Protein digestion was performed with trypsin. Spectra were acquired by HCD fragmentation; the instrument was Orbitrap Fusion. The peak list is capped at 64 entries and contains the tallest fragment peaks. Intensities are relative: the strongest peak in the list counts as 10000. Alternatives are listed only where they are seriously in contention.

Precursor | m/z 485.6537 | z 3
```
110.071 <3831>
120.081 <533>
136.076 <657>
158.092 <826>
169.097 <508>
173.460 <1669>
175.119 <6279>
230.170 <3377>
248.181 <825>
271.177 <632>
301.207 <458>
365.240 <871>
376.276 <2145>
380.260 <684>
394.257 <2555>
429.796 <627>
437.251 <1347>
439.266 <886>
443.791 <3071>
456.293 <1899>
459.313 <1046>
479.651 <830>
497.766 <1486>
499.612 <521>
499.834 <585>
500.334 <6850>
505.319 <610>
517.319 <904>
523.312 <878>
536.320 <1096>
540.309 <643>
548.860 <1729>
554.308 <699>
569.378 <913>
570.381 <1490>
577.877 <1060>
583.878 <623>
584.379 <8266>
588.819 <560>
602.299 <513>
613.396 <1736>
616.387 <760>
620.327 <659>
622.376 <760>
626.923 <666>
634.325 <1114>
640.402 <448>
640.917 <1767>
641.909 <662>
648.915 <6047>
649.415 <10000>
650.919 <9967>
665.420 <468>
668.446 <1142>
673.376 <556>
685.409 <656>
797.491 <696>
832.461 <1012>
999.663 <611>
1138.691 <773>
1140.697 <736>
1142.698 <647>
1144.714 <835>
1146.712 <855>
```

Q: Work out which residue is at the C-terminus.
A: That is arginine (R).

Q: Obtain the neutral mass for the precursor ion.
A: With 1.00728 as the proton mass, (m/z − 1.00728) × 3 = 1453.939 Da.

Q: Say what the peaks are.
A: y1-NH3 (158.092) | y1 (175.119) | intact tag (230.170) | y2-NH3 (271.177) | b1 (301.207) | b3 2+ (394.257) | y4-NH3 (439.266) | b4 2+ (443.791) | y4 (456.293) | precursor-H2O 3+ (479.651) | b5 2+ (500.334) | b6 2+ (548.860) | y5 (569.378) | y8 2+ (577.877) | b7 2+ (584.379) | b8 2+ (640.917) | y6 (668.446) | y7 (797.491) | b5 (999.663)

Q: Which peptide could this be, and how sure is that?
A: [+229.1629]-AK[+229.1629]EVLPAIR - 0.99

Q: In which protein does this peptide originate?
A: Sulfhydryl oxidase 1 (QSOX1, O00391), residues 432 to 440.

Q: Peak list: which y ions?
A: y1, y4, y5, y6, y7 and y8.